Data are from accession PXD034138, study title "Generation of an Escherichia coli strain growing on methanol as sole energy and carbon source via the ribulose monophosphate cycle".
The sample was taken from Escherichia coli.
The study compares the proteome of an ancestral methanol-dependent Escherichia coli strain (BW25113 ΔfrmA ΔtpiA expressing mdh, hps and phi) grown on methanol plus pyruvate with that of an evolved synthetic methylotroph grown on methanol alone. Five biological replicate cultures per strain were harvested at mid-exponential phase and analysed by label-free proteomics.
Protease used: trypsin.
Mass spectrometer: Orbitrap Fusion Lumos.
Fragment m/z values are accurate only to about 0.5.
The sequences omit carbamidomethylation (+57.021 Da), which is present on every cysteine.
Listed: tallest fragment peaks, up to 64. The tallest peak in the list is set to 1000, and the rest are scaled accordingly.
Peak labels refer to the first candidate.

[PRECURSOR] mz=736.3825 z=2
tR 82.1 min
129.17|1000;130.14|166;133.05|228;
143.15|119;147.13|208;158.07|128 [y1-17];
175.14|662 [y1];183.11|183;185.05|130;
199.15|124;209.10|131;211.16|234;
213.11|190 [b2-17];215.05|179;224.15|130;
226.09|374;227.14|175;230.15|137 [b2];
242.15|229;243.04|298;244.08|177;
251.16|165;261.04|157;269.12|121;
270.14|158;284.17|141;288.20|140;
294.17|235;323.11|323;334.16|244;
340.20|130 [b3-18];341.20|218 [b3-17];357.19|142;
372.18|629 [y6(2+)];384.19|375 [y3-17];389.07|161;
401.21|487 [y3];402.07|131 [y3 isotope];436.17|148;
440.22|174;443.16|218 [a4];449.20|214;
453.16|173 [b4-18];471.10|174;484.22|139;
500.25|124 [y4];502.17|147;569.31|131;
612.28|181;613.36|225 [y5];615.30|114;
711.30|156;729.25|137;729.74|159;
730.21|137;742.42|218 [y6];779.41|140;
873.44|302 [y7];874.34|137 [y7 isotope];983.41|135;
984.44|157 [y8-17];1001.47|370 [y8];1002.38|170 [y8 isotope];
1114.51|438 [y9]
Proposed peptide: DNKLQMELVPER
Chance of being right: 0.99
Mods: none | Elemental formula: C62H106N18O21S | Intensity explained: 40% | Bonds covered: 9 of 11 | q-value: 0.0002 | From protein: DNA-directed RNA polymerase subunit beta (rpoB, P0A8V4) | Position in protein: 234-245 | Protein's organism: Escherichia coli